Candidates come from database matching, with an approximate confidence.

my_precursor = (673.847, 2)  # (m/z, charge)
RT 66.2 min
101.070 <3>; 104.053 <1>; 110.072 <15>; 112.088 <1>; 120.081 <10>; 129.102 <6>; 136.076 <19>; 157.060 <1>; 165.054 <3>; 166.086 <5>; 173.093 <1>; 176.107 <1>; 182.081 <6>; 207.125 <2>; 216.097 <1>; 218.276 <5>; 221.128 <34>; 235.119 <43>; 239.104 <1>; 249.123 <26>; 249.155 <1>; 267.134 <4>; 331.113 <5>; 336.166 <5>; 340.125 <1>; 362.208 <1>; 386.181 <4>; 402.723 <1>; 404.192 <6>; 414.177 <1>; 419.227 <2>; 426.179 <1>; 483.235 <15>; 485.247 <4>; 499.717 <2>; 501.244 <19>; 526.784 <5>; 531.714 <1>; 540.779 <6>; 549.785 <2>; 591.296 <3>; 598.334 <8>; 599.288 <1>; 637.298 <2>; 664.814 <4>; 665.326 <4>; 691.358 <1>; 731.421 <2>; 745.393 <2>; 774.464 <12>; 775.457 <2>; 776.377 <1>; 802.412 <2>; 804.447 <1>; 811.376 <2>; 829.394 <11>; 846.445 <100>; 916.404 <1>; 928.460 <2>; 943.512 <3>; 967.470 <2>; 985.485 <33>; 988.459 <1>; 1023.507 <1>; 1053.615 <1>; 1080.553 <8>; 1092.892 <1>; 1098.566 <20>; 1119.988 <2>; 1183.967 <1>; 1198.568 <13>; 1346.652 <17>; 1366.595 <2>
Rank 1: TFIGVGRDPHTF
Confidence in the match: 99%
PTMs: none | Explained intensity: 71% | Backbone bonds with an ion: 9 of 11 | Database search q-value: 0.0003 | Protein: Amyloid-beta A4 precursor protein-binding family B member 3 (APBB3, O95704) | Protein positions: 363-374 | Organism: Homo sapiens | Neutral mass: 1345.679 Da
Assigned peaks:
846.445 b8
235.119 internal PH
221.128 a2
985.485 y9
249.123 b2
1098.566 y10
501.244 y4
110.072 imm(H)
483.235 y4-H2O
829.394 y7
120.081 imm(F)
1080.553 b10
404.192 y3
540.779 b10++
336.166 internal PHT
166.086 y1
386.181 y3-H2O
267.134 y2
665.326 precursor-NH3++
967.470 y9-H2O
419.227 b4
207.125 internal PH-CO
811.376 y7-H2O
928.460 y8
731.421 b7
549.785 y10++
362.208 b3
112.088 imm(R-NH3)

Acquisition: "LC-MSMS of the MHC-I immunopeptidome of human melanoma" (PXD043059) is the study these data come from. Species of origin: Homo sapiens. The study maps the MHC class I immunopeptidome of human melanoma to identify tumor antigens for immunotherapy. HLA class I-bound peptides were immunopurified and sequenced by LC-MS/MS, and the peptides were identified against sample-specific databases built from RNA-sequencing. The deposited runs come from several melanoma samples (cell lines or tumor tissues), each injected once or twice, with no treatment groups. Recorded for this sample: extract: MHC class I immunoprecipitated peptides. Which protease was used? None; the peptides were measured undigested. Instrument | orbitrap.